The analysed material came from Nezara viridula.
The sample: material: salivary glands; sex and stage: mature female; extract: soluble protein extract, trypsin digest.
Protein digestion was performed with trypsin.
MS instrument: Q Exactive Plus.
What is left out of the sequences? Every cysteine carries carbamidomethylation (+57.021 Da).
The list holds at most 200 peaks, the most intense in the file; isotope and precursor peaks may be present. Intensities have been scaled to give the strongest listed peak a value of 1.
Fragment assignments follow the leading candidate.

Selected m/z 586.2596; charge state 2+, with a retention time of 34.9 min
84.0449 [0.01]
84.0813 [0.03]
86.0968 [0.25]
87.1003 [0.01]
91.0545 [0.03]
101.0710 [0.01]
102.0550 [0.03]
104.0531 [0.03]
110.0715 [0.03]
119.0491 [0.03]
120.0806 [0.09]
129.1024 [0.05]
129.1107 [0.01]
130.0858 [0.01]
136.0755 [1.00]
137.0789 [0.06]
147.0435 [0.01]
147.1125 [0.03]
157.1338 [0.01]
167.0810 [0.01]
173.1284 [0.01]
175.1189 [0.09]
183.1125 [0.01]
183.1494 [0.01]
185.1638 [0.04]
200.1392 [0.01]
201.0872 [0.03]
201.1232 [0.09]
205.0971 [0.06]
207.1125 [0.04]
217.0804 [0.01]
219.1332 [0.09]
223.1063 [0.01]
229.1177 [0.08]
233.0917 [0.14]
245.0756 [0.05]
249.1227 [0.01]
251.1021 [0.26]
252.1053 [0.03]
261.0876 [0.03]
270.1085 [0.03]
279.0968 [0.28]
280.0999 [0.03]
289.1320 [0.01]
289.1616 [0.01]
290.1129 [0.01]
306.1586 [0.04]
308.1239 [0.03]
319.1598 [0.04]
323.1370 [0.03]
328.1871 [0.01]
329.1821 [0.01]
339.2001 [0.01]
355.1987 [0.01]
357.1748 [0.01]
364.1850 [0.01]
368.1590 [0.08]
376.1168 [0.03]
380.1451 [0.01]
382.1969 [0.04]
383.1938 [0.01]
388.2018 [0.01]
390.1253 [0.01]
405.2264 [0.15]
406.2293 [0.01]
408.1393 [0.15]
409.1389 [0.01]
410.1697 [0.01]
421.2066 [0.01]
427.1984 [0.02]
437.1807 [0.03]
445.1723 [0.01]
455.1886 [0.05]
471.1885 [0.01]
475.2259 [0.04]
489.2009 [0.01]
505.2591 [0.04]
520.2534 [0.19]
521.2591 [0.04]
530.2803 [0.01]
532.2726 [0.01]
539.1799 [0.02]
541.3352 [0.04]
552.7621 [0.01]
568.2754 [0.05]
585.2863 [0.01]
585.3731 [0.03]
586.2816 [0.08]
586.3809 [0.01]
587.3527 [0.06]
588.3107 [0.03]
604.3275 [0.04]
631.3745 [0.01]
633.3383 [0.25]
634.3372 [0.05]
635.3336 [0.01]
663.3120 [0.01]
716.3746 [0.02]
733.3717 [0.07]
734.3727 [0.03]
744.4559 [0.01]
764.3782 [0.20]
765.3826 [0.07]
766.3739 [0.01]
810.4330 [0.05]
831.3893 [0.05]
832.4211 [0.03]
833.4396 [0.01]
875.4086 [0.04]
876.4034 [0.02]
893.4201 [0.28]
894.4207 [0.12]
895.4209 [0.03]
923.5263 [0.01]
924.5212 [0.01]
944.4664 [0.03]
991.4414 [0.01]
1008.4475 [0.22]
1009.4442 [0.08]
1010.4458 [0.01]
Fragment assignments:
175.1189  y_1+ +R
306.1586  y_2+ +M
405.2264  y_3+ +V
520.2534  y_4+ +D
633.3383  y_5+ +L
764.3782  y_6+ +M
893.4201  y_7+ +E
1008.4475  y_8+ +D
279.0968  b_2+ +YD
408.1393  b_3+ +E
539.1799  b_4+ +M
289.1320  y_2-NH3+
388.2018  y_3-NH3+
875.4086  y_7-H2O+
261.0876  b_2-H2O+
390.1253  b_3-H2O+
251.1021  a_2+
380.1451  a_3+
201.1232  int(LD-CO)
217.0804  int(DE-CO)
229.1177  int(LD)
245.0756  int(DE)
328.1871  int(LDV)
376.1168  int(DEM)
489.2009  int(DEML)
84.0449  Imm-E-H2O
86.0968  Imm-L/I
102.0550  Imm-E
104.0531  Imm-M
136.0755  Imm-Y
87.1003  Imm-L/I isotope
137.0789  Imm-Y isotope
252.1053  a_2+ isotope
280.0999  b_2+ isotope
406.2293  y_3+ isotope
409.1389  b_3+ isotope
521.2591  y_4+ isotope
634.3372  y_5+ isotope
765.3826  y_6+ isotope
894.4207  y_7+ isotope
895.4209  y_7+ 2nd isotope
1009.4442  y_8+ isotope
1010.4458  y_8+ 2nd isotope
Possible sequences:
* YDEMLDVMR	0.99
Mods: none
Chemical formula: C49H78N12O17S2
Theoretical neutral mass: 1170.5049 Da
Precursor mass error: -0.2 ppm
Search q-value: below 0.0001
Protein: Serine protease K12H4.7 (NEZAVI_LOCUS5398, A0A9P0ECV1)
Location: 333-341
Observed mass: 1170.505 Da
Residues whose order the peaks leave open: none